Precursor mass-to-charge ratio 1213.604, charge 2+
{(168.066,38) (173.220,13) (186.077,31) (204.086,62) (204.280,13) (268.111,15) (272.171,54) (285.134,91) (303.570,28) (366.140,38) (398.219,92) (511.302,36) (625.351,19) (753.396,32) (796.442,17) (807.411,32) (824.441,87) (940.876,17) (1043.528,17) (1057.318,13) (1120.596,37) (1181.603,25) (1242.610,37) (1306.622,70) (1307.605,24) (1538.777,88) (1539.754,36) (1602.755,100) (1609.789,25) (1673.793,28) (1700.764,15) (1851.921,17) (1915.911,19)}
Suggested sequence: FHILNQAPAQPASDM[Oxidation]FQLEPR
Probability: 0.90
Modifications: oxidation on M15
Chemical formula: C108H164N30O32S
Monoisotopic mass: 2425.1849 Da
Share of listed intensity explained: 63%
Bond coverage: 8 of 20
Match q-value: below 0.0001
Protein: Cadherin-16 (CDH16, Q5E9G7)
Species: Bos taurus
Observed mass: 2425.193 Da
What each peak is: 272.171 y(2); 285.134 b(2); 398.219 b(3); 511.302 b(4); 625.351 b(5); 753.396 b(6); 796.442 a(7); 807.411 b(7)-NH3; 824.441 b(7); 1120.596 b(10); 1181.603 parent-CH4SO(2+); 1242.610 y(11)-CH4SO; 1306.622 y(11); 1602.755 y(14); 1609.789 y(15)-CH4SO; 1673.793 y(15); 1915.911 y(17)

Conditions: The sample originates from Bos taurus. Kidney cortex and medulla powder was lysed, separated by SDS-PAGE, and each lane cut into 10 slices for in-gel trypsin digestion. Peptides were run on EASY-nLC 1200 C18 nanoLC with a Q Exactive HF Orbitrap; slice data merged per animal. Experimental condition: strain: German Holstein; material: kidney cortex and medulla; medium: total mixed ration, 15% crude protein. Proteolytic enzyme: trypsin. Mass spectrometer used: Q Exactive HF.